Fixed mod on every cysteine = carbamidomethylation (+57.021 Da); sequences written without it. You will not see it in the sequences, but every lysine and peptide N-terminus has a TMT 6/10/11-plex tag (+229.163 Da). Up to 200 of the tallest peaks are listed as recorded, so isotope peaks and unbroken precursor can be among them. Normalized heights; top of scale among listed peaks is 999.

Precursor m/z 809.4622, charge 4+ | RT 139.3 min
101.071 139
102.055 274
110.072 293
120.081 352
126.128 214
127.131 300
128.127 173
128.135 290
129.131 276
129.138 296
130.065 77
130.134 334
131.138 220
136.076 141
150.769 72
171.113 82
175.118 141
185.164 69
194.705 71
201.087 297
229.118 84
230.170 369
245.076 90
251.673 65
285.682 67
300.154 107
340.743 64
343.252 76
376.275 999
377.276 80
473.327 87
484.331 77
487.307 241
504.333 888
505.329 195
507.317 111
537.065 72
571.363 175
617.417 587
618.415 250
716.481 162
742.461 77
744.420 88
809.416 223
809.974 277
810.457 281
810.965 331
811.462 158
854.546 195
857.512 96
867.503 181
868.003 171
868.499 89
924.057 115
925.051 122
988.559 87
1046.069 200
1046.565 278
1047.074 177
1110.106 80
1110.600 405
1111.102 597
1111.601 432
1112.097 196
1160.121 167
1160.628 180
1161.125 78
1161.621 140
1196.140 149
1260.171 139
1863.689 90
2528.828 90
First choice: LLN(deam)LGLITESQAHILEDEVAEVLQK (98%)
Mods: deamidation on N3 | Formula: C139[13C]8H246N32[15N]2O46 | Precursor error: +1.0 ppm | Intensity explained: 75% | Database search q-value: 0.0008 | Neutral mass: 3233.820 Da
Assignments: 101.071: imm Q | 102.055: imm E | 110.072: imm H | 126.128: tag reporter | 127.131: tag reporter | 128.127: tag reporter | 128.135: tag reporter | 129.131: tag reporter | 129.138: tag reporter | 130.134: tag reporter | 131.138: tag reporter | 171.113: int LG | 201.087: int AE | 229.118: int LN(deam) | 230.170: intact tag | 245.076: int ED | 300.154: int EVA | 343.252: b1 | 376.275: y1 | 377.276: y1 iso1 | 487.307: y2-NH3 | 504.333: y2 | 571.363: b3 | 617.417: y3 | 618.415: y3 iso1 | 716.481: y4 | 854.546: b6 | 867.503: b14++ | 868.003: b14++ iso1 | 868.499: b14++ iso2 | 924.057: b15++ | 988.559: b16++ | 1046.069: b17++ | 1046.565: b17++ iso1 | 1047.074: b17++ iso2 | 1110.600: b18++ | 1111.102: b18++ iso1 | 1111.601: b18++ iso2 | 1112.097: b18++ iso3 | 1160.121: b19++ | 1160.628: b19++ iso1 | 1161.125: b19++ iso2 | 1161.621: b19++ iso3 | 1260.171: b21++

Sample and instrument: The sample under study is from Canis lupus familiaris. Recorded for this sample: material: cerebrospinal fluid. Digestion was done with trypsin. Spectrometer: Q Exactive Plus.